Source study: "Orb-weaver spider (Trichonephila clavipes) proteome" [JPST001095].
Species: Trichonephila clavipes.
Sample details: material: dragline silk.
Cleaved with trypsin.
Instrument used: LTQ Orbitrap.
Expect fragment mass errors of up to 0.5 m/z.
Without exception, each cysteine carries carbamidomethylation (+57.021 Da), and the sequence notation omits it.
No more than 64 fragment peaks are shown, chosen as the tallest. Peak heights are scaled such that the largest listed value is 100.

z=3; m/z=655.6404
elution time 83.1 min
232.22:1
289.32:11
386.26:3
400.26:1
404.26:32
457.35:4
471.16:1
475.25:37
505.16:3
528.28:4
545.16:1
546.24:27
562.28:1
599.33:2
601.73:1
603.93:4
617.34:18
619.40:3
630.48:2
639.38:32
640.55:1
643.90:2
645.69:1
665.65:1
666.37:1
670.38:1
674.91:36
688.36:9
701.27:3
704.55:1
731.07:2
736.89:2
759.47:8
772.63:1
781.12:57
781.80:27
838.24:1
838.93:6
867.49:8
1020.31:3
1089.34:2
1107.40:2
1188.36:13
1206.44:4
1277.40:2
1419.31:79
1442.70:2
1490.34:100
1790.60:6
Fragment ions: 289.32: y3 +GGR, 404.26: y4 +D, 475.25: y5 +A, 546.24: y6 +A, 617.34: y7 +A, 688.36: y8 +A, 731.07: y17^2+, 505.16: b6, 1206.44: b14, 603.93: b14^2+, 1277.40: b15 +A, 639.38: b15^2+, 674.91: b16^2+ +A, 781.12: b19^2+ +AAA, 838.93: b20^2+ +D, 867.49: b21^2+ +G, 1790.60: b22 +G, 386.26: y4-H2O, 457.35: y5-H2O, 528.28: y6-H2O, 1188.36: b14-H2O, 630.48: b15-H2O^2+, 759.47: y9 or y18^2+
Match: GYGGLGRGGDSSAAAAAAADGGR (0.90)
Mods: none
Precursor mass error: -5.2 ppm
Precursor neutral mass: 1963.899 Da
Termini: one end was not made by the enzyme
Stretches of unproven order: G1-G6, R7-A14